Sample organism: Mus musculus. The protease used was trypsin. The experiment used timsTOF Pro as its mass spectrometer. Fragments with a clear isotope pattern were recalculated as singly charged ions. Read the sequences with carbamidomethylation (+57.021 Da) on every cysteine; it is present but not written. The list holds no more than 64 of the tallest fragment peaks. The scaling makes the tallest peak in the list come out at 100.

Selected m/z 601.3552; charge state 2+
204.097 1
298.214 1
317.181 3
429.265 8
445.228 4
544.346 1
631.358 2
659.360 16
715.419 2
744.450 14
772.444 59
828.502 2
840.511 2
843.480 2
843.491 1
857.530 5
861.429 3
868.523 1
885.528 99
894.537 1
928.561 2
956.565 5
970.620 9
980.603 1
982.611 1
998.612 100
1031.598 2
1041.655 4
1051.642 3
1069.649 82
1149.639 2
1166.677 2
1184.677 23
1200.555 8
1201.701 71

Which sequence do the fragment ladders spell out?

The uncharged mass of the precursor at m/z 601.3552 (2+) is 1200.696 Da.

y ladder, starting at 19.018 for water plus a proton, read from the C-terminus:
y2 204.097: +185.079 = a gap consistent with A + N, or G + Q
y3 317.181: +113.084 = L/I
y(n) 894.537: +577.356 = a gap that this step does not resolve
y(n) 1031.598: +137.061 = H
Difference between MH+ and the last y ion: 170.11 = a gap consistent with A + V, or G + L/I

Start at 1.007 (a proton) and follow the b series from the N-terminus:
b(n) 445.228: +444.221 = a gap that this step does not resolve
b(n) 659.360: +214.132 = a gap consistent with L/I + T
b(n) 772.444: +113.084 = L/I
b(n) 885.528: +113.084 = L/I
b(n) 998.612: +113.084 = L/I
b(n) 1069.649: +71.037 = A
MH+ minus water minus the last b ion: 114.04 = N

Between the cleavages of b 445.228 and y 894.537, by the precursor mass: 137.05 = H

What the steps support is [170.11 Da]HH[214.132 Da]LLLAN; they leave the rest open. L is written for L/I.

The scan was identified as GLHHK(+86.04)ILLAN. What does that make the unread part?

GL accounts for the 170.11 gap (calc. 170.106).
K(+86.04) accounts for the 214.132 gap (calc. 214.132).
Whole peptide: calculated 1200.698 Da, measured 1200.696.

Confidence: 0.90
Matched peaks: 204.10 y2, 298.21 internal-LLA, 317.18 y3, 445.23 b4, 659.36 b5, 744.45 a6, 772.44 b6, 857.53 a7, 885.53 b7, 894.54 y7, 970.62 a8, 980.60 b8-H2O, 998.61 b8, 1031.60 y8, 1041.66 a9, 1051.64 b9-H2O, 1069.65 b9, 1201.70 precursor